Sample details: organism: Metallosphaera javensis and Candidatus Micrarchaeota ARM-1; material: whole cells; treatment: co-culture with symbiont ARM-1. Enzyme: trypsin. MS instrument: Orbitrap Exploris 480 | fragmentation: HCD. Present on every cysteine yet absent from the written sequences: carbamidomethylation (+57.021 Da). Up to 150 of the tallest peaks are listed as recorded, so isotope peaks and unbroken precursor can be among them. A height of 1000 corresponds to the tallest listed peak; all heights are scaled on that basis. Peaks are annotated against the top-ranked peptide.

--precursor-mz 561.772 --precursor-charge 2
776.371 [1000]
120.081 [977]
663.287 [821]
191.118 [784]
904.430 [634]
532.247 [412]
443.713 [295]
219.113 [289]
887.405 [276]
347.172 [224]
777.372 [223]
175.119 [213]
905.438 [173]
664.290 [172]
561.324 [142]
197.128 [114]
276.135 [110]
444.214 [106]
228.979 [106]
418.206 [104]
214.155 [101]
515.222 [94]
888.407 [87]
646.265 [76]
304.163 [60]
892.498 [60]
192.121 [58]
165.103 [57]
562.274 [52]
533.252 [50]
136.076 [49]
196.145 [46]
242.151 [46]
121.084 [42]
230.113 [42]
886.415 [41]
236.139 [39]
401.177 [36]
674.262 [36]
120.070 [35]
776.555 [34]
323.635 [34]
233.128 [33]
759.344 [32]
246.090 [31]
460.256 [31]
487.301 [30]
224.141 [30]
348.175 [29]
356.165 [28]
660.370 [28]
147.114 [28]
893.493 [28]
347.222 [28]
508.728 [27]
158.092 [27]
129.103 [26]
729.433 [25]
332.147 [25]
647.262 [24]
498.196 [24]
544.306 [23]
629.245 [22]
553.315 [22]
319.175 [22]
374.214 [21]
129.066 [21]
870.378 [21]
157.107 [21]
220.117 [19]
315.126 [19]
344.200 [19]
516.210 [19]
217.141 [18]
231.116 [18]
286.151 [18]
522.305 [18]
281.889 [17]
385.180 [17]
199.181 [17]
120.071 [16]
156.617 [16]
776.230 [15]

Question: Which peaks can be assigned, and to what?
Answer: 776.37 is y6, 120.08 is immonium F, 663.29 is y5, 191.12 is a2, 904.43 is y7, 532.25 is y4, 443.71 is y7-H2O(2+), 219.11 is b2, 887.41 is y7-NH3, 347.17 is b3, 777.37 is y6+i, 175.12 is y1, 905.44 is y7+i, 664.29 is y5+i, 276.14 is internal-FQ, 444.21 is y7-H2O(2+)+i, 418.21 is y3, 214.16 is internal-QL-CO, 515.22 is y4-NH3, 888.41 is y7-NH3+i, 646.27 is y5-NH3, 304.16 is y2, 192.12 is a2+i, 533.25 is y4+i, 242.15 is internal-QL, 121.08 is immonium F+i, 886.42 is y7-H2O, 401.18 is y3-NH3, 323.64 is y5-NH3(2+), 759.34 is y6-NH3, 246.09 is internal-MN, 460.26 is b4, 348.18 is b3+i, 158.09 is y1-NH3, 332.15 is y5(2+), 319.18 is a3, 157.11 is y1-H2O, 220.12 is b2+i, 286.15 is y2-H2O

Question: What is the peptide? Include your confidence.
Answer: AFQLMNNER
Match confidence: 0.99

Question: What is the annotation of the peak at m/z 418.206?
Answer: It is y3 at m/z 418.206: the last 3 residues (NER), charge 1+.